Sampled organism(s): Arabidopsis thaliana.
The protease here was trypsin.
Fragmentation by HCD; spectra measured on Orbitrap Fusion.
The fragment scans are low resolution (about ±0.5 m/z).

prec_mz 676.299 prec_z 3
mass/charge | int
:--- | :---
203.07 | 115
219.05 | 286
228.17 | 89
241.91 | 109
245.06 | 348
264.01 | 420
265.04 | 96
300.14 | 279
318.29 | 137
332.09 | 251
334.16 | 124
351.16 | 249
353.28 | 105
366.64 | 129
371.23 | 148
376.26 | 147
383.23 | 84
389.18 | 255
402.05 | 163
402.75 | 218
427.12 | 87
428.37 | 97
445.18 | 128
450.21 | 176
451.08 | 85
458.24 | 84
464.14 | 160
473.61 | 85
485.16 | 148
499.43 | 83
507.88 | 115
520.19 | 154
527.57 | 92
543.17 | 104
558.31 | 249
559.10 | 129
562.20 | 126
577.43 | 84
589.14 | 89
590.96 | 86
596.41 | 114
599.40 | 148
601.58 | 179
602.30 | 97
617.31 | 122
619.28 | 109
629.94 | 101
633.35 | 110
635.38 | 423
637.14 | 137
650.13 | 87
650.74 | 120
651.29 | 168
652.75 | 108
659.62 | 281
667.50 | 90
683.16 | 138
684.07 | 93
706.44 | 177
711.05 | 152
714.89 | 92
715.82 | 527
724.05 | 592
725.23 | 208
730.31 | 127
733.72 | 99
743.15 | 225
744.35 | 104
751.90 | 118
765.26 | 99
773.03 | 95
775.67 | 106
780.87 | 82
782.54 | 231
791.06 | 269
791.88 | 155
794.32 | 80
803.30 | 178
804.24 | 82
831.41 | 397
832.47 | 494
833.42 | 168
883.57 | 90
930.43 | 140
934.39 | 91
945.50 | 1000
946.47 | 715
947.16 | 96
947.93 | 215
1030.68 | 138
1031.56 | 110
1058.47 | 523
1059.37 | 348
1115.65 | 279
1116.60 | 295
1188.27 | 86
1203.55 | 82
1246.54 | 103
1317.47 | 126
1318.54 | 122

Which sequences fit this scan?
SDFREPVNIGSDEMVSMN (99%)

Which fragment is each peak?
264.01 (y(2)), 351.16 (y(3)), 450.21 (y(4)), 203.07 (b(2)), 635.38 (b(5)), 318.29 (b(5)++), 831.41 (b(7)), 945.50 (b(8)), 1058.47 (b(9)), 1115.65 (b(10)), 558.31 (b(10)++), 659.62 (b(12)++), 724.05 (b(13)++), 947.93 (b(17)++), 334.16 (y(3)-NH3), 617.31 (b(5)-H2O), 946.47 (b(8) M+1), 1059.37 (b(9) M+1)